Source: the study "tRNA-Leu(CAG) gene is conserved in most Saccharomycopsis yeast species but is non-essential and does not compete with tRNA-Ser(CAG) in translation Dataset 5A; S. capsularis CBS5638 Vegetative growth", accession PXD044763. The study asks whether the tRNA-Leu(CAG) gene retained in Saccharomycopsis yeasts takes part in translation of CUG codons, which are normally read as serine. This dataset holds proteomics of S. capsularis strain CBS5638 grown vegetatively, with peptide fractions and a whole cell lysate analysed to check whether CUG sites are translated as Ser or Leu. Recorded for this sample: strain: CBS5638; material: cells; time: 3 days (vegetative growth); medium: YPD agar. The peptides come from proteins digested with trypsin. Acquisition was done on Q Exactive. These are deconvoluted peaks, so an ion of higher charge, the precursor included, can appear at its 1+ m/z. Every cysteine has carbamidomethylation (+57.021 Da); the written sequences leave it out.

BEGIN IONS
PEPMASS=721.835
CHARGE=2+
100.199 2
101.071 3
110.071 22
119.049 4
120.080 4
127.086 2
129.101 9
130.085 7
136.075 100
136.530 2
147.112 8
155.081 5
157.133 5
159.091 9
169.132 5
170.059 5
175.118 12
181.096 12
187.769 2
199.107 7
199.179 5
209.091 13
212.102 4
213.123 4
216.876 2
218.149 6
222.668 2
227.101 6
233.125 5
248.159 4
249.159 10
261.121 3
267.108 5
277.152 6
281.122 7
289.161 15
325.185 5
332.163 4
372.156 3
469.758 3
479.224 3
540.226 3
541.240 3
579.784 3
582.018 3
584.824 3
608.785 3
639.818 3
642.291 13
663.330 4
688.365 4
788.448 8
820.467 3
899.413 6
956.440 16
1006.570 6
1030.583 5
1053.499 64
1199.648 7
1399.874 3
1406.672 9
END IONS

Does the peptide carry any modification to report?
None to report.

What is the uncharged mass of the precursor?
1441.655 Da, from (m/z − 1.00728) × 2.

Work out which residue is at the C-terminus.
Lysine, i.e. K.

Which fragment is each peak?
127.086: int(PG-CO), 129.101: y(1)-H2O, 130.085: y(1)-NH3, 136.075: imm. Y, 147.112: y(1), 155.081: int(PG), 199.107: a(2), 209.091: b(2)-H2O, 212.102: int(PGG), 227.101: b(2), 233.125: int(PY-CO), 248.159: y(2), 249.159: int(IY-CO), 261.121: int(PY), 277.152: int(IY), 372.156: b(3)-H2O, 479.224: y(4), 608.785: y(11)++, 642.291: y(5), 899.413: y(8), 956.440: y(9), 1053.499: y(10)

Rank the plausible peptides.
EPYPGGSIYCATK - 99%

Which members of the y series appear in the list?
y1, y2, y4, y5, y8, y9, y10 and y11.

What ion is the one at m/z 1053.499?
The signal at m/z 1053.499 corresponds to y(10), namely the last 10 residues (PGGSIYCATK), charge 1+.

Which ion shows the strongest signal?
The peak at m/z 136.075 is assigned to imm. Y, which represents the immonium ion of tyrosine.